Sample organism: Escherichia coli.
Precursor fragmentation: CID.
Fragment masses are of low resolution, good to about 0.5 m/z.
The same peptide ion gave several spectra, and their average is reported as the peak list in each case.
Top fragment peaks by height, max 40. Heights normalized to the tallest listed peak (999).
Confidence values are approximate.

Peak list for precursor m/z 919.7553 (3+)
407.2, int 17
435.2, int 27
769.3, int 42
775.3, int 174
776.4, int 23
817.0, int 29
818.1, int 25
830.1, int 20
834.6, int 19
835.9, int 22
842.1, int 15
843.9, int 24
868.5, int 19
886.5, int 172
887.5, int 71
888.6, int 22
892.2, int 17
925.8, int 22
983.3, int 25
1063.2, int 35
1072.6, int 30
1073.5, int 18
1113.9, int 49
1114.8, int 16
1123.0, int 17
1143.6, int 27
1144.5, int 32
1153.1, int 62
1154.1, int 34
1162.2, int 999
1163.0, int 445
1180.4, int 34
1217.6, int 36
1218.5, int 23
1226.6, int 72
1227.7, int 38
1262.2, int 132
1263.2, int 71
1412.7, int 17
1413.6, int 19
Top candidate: YAAEPTC(cam)DNWHGPDAWPTLWITR
Confidence: very high
Lower-ranked matches: nothing close
Modifications: carbamidomethylation on C7 | Calculated monoisotopic mass: 2756.2442 Da | Share of listed intensity explained: 60% | Backbone bonds with an ion: 11 of 22 | From protein: Uncharacterized protein YpfG (ypfG, P76559) | Position in protein: 325-347 | Species: Escherichia coli
Peaks accounted for:
b4 435.2
y7 886.5
y7+i 887.5
y15(2+) 925.8
y16(2+) 983.3
y17(2+) 1063.2
y8 1072.6
y8+i 1073.5
y18(2+) 1113.9
y9 1143.6
y19-H2O(2+) 1153.1
y19(2+) 1162.2
y20-H2O(2+) 1217.6
y20(2+) 1226.6
y21(2+) 1262.2
y12 1412.7